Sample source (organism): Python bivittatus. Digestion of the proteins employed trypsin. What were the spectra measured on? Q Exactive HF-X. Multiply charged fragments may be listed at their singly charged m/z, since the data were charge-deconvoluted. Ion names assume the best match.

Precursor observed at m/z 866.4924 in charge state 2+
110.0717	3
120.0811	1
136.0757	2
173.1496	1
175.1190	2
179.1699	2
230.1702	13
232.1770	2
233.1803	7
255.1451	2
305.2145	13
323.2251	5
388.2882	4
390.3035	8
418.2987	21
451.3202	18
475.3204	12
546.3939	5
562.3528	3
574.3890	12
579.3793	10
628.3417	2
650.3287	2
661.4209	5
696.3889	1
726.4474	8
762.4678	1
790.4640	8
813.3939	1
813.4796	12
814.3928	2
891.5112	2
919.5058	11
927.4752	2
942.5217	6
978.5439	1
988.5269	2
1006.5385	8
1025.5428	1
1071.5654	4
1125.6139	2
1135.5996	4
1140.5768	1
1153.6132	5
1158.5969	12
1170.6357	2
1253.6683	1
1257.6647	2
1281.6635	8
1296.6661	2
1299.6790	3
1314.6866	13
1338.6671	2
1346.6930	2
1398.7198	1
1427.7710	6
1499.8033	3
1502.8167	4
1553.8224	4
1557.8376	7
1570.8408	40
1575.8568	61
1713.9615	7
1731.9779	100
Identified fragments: 451.32 (y1) | 579.38 (y2) | 726.45 (y3) | 813.48 (y4) | 942.52 (y5) | 1071.57 (y6) | 1158.60 (y7) | 1257.66 (y8) | 1314.69 (y9) | 418.30 (b1) | 475.32 (b2) | 574.39 (b3) | 661.42 (b4) | 790.46 (b5) | 919.51 (b6) | 1006.54 (b7) | 1153.61 (b8) | 1281.66 (b9) | 562.35 (y2-NH3) | 1140.58 (y7-H2O) | 1296.67 (y9-H2O) | 988.53 (b7-H2O) | 1135.60 (b8-H2O) | 390.30 (a1) | 546.39 (a3) | 762.47 (a5) | 891.51 (a6) | 978.54 (a7) | 1125.61 (a8) | 1253.67 (a9) | 1731.98 (precursor) | 120.08 (immonium F) | 305.21 (cleaved tag)
Leading candidate: (tmtpro)-LGVSEESFQK(tmtpro) [0.99]
Mods: a TMTpro tag on the N-terminus and a TMTpro tag on K10; Molecular formula: C65[13C]14H128N14[15N]4O24; Theoretical neutral mass: 1730.9700 Da; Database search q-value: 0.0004; Taxon: Python bivittatus; Precursor neutral mass: 1730.970 Da